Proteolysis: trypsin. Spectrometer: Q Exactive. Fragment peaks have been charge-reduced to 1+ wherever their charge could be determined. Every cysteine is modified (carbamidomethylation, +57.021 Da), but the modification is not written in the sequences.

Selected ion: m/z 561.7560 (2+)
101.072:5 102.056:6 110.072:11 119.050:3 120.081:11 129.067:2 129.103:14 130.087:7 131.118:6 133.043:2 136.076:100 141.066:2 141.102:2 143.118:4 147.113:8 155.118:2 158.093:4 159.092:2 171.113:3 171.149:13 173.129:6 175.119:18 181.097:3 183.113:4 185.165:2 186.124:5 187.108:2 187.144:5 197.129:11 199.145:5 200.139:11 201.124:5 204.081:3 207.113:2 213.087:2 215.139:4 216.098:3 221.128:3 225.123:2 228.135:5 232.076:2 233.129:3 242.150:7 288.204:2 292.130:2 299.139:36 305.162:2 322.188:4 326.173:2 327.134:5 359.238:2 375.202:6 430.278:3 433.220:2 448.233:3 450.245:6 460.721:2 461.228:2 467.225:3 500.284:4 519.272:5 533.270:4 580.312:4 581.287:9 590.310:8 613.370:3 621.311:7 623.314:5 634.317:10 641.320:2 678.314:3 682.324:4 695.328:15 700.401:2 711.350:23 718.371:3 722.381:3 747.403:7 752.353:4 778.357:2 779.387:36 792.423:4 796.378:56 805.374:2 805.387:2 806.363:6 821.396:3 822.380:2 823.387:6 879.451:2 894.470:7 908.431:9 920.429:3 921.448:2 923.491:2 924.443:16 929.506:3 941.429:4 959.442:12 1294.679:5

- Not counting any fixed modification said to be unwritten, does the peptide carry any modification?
  None.

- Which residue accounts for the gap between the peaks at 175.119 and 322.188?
  Gap 147.069: phenylalanine (F), residue mass 147.068.

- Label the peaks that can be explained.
  - 175.119: y1 +R
- 322.188: y2 +F
- 450.245: y3 +Q
- 581.287: y4 +M
- 695.328: y5 +N
- 796.378: y6 +T
- 959.442: y7 +Y
- 327.134: b2 +YY
- 158.093: y1-NH3
- 305.162: y2-NH3
- 433.220: y3-NH3
- 941.429: y7-H2O
- 299.139: a2
- 216.098: int TN
- 101.072: imm Q
- 120.081: imm F
- 136.076: imm Y

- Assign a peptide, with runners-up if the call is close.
  YYTNMQFR
Estimated confidence: 99%